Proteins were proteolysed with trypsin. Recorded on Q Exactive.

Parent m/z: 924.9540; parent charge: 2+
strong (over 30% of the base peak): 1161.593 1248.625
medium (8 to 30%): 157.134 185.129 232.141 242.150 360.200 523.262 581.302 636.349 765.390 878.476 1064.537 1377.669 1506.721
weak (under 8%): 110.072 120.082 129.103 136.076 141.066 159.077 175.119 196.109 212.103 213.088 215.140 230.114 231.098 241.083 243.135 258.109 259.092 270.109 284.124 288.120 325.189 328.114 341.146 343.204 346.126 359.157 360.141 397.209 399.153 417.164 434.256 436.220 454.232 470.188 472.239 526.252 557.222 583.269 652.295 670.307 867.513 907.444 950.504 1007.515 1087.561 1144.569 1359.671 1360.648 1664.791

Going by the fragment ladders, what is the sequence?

At charge 2+, a precursor m/z of 924.9540 gives a neutral mass of 1847.893 Da.

Take water plus a proton (19.018) as the start and read the y series from the C-terminus:
y1 175.119: +156.101 = R
y2 232.141: +57.022 = G
y3 360.200: +128.059 = Q
y4 523.262: +163.062 = Y
y5 636.349: +113.087 = L/I
y6 765.390: +129.041 = E
y7 878.476: +113.086 = L/I
y8 1007.515: +129.039 = E
y9 1064.537: +57.022 = G
y10 1161.593: +97.056 = P
y11 1248.625: +87.032 = S
y12 1377.669: +129.044 = E
y13 1506.721: +129.052 = E
y15 1664.791: +158.070 = perhaps A + S, or G + T (order unknown)
From the last y ion to the whole peptide (MH+): 184.11 = perhaps A + L/I (order unknown)

Start at 1.007 (a proton) and follow the b series from the N-terminus:
b2 185.129: +184.122 = perhaps A + L/I (order unknown)
b3 242.150: +57.021 = G
b5 472.239: +230.089 = perhaps E + T, or M + V (order unknown)

Joining the ladders at b 242.150 and y 1506.721: 101.04 = T

So far the sequence reads (184.122 Da)GTEESPGELELYQGR, with masses in place of the unread parts. Read L as L or I.

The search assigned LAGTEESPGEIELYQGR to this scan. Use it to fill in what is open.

Gap 184.122 -> LA (184.121)
Calculated mass 1847.890 Da; observed 1847.893 Da.

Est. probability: 0.99
Peak labels: y1 175.119; y2 232.141; y3 360.200; y4 523.262; y5 636.349; y6 765.390; y7 878.476; y8 1007.515; y9 1064.537; y10 1161.593; y10^2+ 581.302; y11 1248.625; y12 1377.669; y13 1506.721; y15 1664.791; b2 185.129; b3 242.150; b5 472.239; y10-NH3 1144.569; y12-H2O 1359.671; y12-NH3 1360.648; b4-H2O 325.189; b5-H2O 454.232; b6-H2O 583.269; b7-H2O 670.307; a2 157.134; int. GT-H2O 141.066; int. GT 159.077; int. AGT-H2O 212.103; int. TE-H2O 213.088; int. EI-CO 215.140; int. AGT 230.114; int. TE 231.098; int. EE-H2O 241.083; int. EI 243.135; int. EE 259.092; int. GTE-H2O 270.109; int. PGE 284.124; int. GTE 288.120; int. EES-H2O 328.114; int. EES 346.126; int. AGTE 359.157; int. TEE 360.141; int. PGEI 397.209; int. GTEE 417.164; int. PGEIE 526.252; imm. Y 136.076